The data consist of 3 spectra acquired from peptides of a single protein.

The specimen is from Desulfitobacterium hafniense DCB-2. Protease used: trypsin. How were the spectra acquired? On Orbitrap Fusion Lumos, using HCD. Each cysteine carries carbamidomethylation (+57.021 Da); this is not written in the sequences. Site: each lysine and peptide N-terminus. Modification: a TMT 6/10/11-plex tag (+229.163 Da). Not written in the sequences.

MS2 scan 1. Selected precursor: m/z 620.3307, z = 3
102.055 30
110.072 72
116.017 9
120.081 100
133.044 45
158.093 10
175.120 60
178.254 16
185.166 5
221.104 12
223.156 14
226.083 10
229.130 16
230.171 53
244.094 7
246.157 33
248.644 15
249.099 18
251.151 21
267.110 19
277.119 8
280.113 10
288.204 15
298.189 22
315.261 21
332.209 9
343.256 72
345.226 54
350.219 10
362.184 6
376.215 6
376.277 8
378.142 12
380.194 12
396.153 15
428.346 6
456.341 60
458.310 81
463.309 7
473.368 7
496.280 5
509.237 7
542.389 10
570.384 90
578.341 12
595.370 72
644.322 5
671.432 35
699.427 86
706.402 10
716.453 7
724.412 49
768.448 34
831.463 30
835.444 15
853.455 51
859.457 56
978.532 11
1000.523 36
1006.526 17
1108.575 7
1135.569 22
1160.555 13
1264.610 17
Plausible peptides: {"LLNECFEEHLVAR": "almost certain"}
Peak annotations: 175.120 (y1) | 246.157 (y2) | 345.226 (y3) | 458.310 (y4) | 595.370 (y5) | 298.189 (y5^2) | 724.412 (y6) | 853.455 (y7) | 1000.523 (y8) | 1160.555 (y9) | 343.256 (b1) | 456.341 (b2) | 570.384 (b3) | 699.427 (b4) | 859.457 (b5) | 1006.526 (b6) | 1135.569 (b7) | 1264.610 (b8) | 158.093 (y1-17) | 229.130 (y2-17) | 578.341 (y5-17) | 706.402 (y6-18) | 835.444 (y7-18) | 315.261 (a1) | 428.346 (a2) | 542.389 (a3) | 671.432 (a4) | 831.463 (a5) | 978.532 (a6) | 223.156 (int. HL-28) | 226.083 (int. NE-18) | 244.094 (int. NE) | 249.099 (int. EH-18) | 251.151 (int. HL) | 267.110 (int. EH) | 277.119 (int. FE) | 350.219 (int. HLV) | 362.184 (int. EHL-18) | 378.142 (int. EEH-18) | 380.194 (int. EHL) | 396.153 (int. EEH) | 509.237 (int. EEHL) | 102.055 (imm(E)) | 110.072 (imm(H)) | 120.081 (imm(F)) | 133.044 (imm(C(cam))) | 230.171 (intact tag)

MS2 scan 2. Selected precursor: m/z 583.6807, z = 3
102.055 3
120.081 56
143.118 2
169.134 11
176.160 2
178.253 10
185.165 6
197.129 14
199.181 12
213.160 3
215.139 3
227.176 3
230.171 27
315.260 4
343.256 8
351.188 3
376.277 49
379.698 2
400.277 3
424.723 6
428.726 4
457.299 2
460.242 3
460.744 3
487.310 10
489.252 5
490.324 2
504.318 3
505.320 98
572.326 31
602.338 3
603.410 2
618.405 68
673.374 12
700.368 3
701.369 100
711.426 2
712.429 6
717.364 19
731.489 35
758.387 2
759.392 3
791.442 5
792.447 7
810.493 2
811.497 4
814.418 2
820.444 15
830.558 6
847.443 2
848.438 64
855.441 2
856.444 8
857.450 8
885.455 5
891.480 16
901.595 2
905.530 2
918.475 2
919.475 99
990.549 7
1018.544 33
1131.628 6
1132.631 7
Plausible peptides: {"IGGDEFAVLIEK": "almost certain"}
Peak annotations: 376.277 (y1) | 505.320 (y2) | 618.405 (y3) | 731.489 (y4) | 830.558 (y5) | 901.595 (y6) | 343.256 (b1) | 400.277 (b2) | 457.299 (b3) | 572.326 (b4) | 701.369 (b5) | 848.438 (b6) | 919.475 (b7) | 1018.544 (b8) | 1131.628 (b9) | 487.310 (y2-18) | 315.260 (a1) | 673.374 (a5) | 820.444 (a6) | 891.480 (a7) | 990.549 (a8) | 185.165 (int. VL-28) | 199.181 (int. LI-28) | 213.160 (int. VL) | 227.176 (int. LI) | 102.055 (imm(E)) | 120.081 (imm(F)) | 230.171 (intact tag) | 1132.631 (b9+i)

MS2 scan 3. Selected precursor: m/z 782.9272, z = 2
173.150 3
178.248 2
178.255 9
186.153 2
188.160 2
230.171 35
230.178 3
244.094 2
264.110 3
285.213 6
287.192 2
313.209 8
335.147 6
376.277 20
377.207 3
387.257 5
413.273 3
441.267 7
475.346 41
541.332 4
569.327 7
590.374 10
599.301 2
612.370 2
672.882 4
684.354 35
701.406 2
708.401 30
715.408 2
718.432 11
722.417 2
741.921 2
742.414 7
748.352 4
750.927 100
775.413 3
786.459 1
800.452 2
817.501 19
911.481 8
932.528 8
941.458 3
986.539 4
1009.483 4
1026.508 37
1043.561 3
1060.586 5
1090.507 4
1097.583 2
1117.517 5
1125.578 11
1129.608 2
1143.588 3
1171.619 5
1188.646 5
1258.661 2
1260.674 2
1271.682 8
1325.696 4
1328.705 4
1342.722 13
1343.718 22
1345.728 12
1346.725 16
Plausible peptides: {"M(ox)QQDVQDVK": "almost certain"}
Peak annotations: 376.277 (y1) | 475.346 (y2) | 590.374 (y3) | 718.432 (y4) | 817.501 (y5) | 932.528 (y6) | 1060.586 (y7) | 1188.646 (y8) | 377.207 (b1) | 748.352 (b4) | 1090.507 (b7) | 701.406 (y4-17) | 1043.561 (y7-17) | 1171.619 (y8-17) | 441.267 (b2-64) | 569.327 (b3-64) | 684.354 (b4-64) | 911.481 (b6-64) | 1026.508 (b7-64) | 1125.578 (b8-64) | 750.927 (parent-64^2) | 230.171 (intact tag)

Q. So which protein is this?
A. Diguanylate cyclase and metal dependent phosphohydrolase (Dhaf_4565, B8FWR8).

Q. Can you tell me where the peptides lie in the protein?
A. MQQDVQDVK (1-9), LLNECFEEHLVAR (562-574), IGGDEFAVLIEK (575-586).

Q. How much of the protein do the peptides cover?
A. 34 of 833 residues (4%).